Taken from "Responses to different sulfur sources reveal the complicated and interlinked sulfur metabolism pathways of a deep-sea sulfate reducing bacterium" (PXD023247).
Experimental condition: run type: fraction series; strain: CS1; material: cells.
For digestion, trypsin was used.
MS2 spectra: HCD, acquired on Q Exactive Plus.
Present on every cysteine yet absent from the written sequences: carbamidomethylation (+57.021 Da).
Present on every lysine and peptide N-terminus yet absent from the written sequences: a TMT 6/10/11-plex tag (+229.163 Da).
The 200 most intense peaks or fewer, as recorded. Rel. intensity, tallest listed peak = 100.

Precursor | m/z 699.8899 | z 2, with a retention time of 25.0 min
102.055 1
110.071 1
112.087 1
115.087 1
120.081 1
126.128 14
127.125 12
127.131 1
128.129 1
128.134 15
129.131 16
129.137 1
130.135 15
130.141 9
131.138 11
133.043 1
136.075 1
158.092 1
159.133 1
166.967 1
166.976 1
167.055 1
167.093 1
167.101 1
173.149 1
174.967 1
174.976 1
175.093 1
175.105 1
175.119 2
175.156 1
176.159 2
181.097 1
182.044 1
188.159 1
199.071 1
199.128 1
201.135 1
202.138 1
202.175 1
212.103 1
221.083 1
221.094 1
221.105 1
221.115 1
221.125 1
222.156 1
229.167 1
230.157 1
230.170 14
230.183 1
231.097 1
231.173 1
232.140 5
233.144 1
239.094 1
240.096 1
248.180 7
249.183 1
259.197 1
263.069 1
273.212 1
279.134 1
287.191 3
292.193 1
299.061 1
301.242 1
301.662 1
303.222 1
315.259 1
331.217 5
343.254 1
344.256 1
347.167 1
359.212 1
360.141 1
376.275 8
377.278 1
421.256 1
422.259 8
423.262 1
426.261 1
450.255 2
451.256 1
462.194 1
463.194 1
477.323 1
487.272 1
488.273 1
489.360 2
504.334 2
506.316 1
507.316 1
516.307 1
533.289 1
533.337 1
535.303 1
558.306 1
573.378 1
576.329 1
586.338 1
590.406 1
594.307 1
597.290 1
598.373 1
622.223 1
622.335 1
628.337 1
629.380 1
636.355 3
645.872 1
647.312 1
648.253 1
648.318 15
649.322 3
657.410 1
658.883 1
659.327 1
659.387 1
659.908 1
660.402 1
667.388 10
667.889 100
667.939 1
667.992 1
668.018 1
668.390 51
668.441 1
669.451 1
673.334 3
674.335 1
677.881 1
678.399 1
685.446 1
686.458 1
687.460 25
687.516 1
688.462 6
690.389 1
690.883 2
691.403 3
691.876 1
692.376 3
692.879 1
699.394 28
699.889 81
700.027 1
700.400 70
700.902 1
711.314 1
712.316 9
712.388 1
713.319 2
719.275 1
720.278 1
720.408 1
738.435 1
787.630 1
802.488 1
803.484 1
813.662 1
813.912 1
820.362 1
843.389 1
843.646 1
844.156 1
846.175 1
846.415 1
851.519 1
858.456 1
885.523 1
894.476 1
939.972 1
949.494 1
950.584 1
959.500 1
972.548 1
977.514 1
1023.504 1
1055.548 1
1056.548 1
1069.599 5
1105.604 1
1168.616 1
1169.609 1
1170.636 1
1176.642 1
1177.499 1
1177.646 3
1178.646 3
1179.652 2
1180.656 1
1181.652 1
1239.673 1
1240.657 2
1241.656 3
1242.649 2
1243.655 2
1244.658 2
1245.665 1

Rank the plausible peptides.
GYM[Oxidation]DPTLK - 0.99

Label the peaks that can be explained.
  126.128 tag reporter
  127.125 tag reporter
  127.131 tag reporter
  128.129 tag reporter
  128.134 tag reporter
  129.131 tag reporter
  129.137 tag reporter
  130.135 tag reporter
  130.141 tag reporter
  131.138 tag reporter
  136.075 Y immonium
  230.170 whole tag
  231.173 whole tag iso1
  259.197 a1
  287.191 b1
  376.275 y1
  377.278 y1 iso1
  422.259 a2
  423.262 a2 iso1
  450.255 b2
  451.256 b2 iso1
  489.360 y2
  533.289 b3-64
  573.378 y3-17
  590.406 y3
  597.290 b3
  648.318 b4-64
  649.322 b4-64 iso1
  667.889 p-64^2
  669.451 y4-18
  687.460 y4
  688.462 y4 iso1
  690.883 p-18^2
  699.889 p^2
  712.316 b4
  713.319 b4 iso1
  802.488 y5
  803.484 y5 iso1
  846.415 b6-64
  885.523 y6-64
  959.500 b7-64
  1023.504 b7